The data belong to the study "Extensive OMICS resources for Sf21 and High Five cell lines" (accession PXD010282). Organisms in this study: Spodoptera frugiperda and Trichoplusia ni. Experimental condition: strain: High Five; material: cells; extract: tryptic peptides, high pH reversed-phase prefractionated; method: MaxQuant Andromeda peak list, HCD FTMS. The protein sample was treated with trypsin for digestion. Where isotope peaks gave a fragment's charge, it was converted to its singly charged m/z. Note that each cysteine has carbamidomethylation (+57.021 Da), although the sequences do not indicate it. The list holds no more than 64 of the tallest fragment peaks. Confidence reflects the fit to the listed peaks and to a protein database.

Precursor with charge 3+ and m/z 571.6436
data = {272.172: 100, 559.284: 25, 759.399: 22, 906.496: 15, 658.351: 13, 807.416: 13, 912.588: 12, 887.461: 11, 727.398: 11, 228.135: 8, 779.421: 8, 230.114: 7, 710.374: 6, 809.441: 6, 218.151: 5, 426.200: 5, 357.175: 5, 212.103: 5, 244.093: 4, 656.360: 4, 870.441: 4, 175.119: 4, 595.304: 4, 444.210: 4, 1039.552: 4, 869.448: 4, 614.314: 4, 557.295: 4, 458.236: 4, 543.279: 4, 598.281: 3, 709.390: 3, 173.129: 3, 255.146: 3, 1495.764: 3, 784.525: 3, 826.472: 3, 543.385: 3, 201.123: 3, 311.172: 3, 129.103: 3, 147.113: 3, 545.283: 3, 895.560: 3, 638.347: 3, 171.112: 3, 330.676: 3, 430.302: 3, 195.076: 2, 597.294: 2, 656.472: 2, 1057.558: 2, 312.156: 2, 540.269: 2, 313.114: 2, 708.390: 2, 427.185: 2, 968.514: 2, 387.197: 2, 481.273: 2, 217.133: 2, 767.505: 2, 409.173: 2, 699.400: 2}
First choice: INESLVAVQTVTADPR
Chance of being right: 99%
PTMs: none
Monoisotopic mass: 1711.9105 Da
Bond coverage: 14 of 15
Order taken from the database: I1-N2
Fragment matches:
- internal VA, 171.11
- internal SL-CO, 173.13
- y(1), 175.12
- internal SL, 201.12
- internal QT-H2O, 212.10
- b(2), 228.14
- internal QT, 230.11
- internal NE, 244.09
- y(2)-NH3, 255.15
- y(2), 272.17
- b(3), 357.18
- y(3), 387.20
- b(4)-H2O, 426.20
- b(4)-NH3, 427.19
- b(4), 444.21
- y(4), 458.24
- b(5)-NH3, 540.27
- b(5), 557.30
- y(5), 559.28
- b(6)-H2O, 638.35
- b(6), 656.36
- y(6), 658.35
- a(7), 699.40
- b(7)-H2O, 709.39
- b(7)-NH3, 710.37
- b(7), 727.40
- y(7), 759.40
- b(8)-NH3, 809.44
- b(8), 826.47
- y(8)-H2O, 869.45
- y(8)-NH3, 870.44
- y(8), 887.46
- y(9)-H2O, 968.51
- y(10)-H2O, 1039.55
- y(10), 1057.56